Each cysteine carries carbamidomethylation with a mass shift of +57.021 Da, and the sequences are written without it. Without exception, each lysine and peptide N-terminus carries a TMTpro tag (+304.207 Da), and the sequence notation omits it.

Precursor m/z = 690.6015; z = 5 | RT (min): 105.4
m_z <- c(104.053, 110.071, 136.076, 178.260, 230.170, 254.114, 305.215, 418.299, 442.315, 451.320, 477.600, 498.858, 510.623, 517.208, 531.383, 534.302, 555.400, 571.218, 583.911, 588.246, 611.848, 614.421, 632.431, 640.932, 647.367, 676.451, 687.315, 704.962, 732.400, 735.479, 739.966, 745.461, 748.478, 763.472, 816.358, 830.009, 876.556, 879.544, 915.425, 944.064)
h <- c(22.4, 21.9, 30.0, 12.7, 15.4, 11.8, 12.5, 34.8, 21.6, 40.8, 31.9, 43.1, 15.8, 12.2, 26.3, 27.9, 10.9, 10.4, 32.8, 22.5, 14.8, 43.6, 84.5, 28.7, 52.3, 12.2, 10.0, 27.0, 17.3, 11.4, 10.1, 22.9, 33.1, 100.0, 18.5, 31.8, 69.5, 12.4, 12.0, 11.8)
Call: IITMLPSSMNAVEVYSGANGILKK
Confidence in the match: 0.99
Competing matches: none
Monoisotopic mass: 3447.9655 Da
Precursor mass error: +1.6 ppm
Share of listed intensity explained: 75%
Cleavages seen: 17 of 23
Protein match: 3-hydroxyisobutyrate dehydrogenase, mitochondrial (Hibadh, Q99L13)
Organism: Mus musculus
Order not fixed by the main ion series: P6-V12
Fragment ions: 451.320 (y1) | 442.315 (y2^2) | 498.858 (y3^2) | 555.400 (y4^2) | 583.911 (y5^2) | 640.932 (y6^2) | 676.451 (y7^2) | 704.962 (y8^2) | 748.478 (y9^2) | 830.009 (y10^2) | 879.544 (y11^2) | 944.064 (y12^2) | 418.299 (b1) | 531.383 (b2) | 632.431 (b3) | 763.472 (b4) | 876.556 (b5) | 739.966 (y9-NH3^2) | 614.421 (b3-H2O) | 745.461 (b4-H2O) | 735.479 (a4) | 517.208 (internal PSSMN) | 588.246 (internal PSSMNA) | 104.053 (immonium M) | 136.076 (immonium Y) | 305.215 (tag ion)

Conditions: Sample: Mus musculus. The peptides result from digestion with trypsin. Tandem mass spectra were obtained on Orbitrap Fusion Lumos by means of HCD fragmentation.